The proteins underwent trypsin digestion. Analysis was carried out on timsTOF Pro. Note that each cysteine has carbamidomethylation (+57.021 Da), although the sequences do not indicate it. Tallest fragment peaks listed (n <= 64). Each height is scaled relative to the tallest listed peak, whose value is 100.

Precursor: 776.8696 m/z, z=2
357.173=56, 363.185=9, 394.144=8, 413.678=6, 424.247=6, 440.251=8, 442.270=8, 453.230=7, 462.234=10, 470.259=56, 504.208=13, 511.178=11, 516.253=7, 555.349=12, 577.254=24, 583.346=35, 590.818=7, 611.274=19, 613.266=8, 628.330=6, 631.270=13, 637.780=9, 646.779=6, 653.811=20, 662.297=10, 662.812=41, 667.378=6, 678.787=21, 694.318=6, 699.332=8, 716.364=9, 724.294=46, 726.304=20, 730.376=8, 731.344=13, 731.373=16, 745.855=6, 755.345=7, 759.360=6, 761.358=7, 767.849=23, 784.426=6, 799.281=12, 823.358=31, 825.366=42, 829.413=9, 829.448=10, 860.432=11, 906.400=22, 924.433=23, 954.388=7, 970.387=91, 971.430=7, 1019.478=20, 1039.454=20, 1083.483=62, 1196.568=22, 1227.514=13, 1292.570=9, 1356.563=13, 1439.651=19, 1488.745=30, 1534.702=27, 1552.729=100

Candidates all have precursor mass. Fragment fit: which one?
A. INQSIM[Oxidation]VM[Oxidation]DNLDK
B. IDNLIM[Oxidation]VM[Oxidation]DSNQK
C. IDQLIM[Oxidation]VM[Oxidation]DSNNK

Best fit: C

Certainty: 0.99
Peak identities:
mz,ion
357.173,b3
394.144,internal-M[Oxidation]VM[Oxidation]
453.230,b4-NH3
462.234,y4
470.259,b4
555.349,a5
577.254,y5
583.346,b5
653.811,y11-H2O++
662.812,y11++
724.294,y6
730.376,b6
759.360,y7-CH4SO
823.358,y7
829.448,b7
906.400,y8-CH4SO
970.387,y8
1019.478,y9-CH4SO
1083.483,y9
1196.568,y10
1292.570,b11
1439.651,y12
1552.729,prec
Likely interfering peptide: VVEGMDVVDTM[Oxidation]ESK, charge 2, m/z 777.85; its peaks: y3 363.185, b6 631.270, y7 825.366, b8 829.413, y8 924.433, y9 1039.454, y11 1227.514, y12 1356.563